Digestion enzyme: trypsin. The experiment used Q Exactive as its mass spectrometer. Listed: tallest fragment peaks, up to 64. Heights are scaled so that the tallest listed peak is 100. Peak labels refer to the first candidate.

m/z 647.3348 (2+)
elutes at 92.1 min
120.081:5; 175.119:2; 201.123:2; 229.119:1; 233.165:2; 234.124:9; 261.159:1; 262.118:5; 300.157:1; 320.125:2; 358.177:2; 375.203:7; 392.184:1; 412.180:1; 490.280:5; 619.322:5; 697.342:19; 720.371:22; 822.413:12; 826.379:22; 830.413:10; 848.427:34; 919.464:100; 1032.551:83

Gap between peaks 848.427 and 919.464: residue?
The peaks are 71.037 apart, matching alanine (A) with residue mass 71.037.

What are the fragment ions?
mz,ion
175.12,y1 +R
490.28,y4 +ALM
619.32,y5 +E
720.37,y6 +T
848.43,y7 +Q
919.46,y8 +A
1032.55,y9 +L
262.12,b2 +NF
375.20,b3 +L
830.41,y7-H2O
358.18,b3-NH3
234.12,a2
233.17,int. FL-CO
261.16,int. FL
120.08,immonium F

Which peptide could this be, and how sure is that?
* NFLAQTEALMR	0.99

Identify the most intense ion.
The ion y8 gives the peak at m/z 919.464; it corresponds to the last 8 residues (AQTEALMR), charge 1+.